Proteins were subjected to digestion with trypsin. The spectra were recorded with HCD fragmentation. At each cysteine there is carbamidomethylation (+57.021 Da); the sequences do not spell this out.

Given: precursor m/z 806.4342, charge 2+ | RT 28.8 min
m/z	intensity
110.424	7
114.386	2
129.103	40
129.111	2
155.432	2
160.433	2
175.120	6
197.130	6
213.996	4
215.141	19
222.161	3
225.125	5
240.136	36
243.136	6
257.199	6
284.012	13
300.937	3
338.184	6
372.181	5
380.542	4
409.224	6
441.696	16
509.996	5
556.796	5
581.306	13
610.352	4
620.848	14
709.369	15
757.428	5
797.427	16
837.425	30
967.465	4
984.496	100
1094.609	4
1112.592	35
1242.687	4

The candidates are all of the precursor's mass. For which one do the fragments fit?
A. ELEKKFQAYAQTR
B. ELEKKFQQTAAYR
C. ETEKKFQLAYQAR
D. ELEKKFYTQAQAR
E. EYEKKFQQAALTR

B, namely ELEKKFQQTAAYR.

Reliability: high
Fragment annotation:
175.120  y1
215.141  a2
225.125  b2-H2O
243.136  b2
257.199  internal KK
338.184  y2
372.181  b3
409.224  y3
556.796  y9(2+)
581.306  y5
620.848  y10(2+)
709.369  y6
757.428  b6-H2O
797.427  prec-H2O(2+)
837.425  y7
967.465  y8-NH3
984.496  y8
1112.592  y9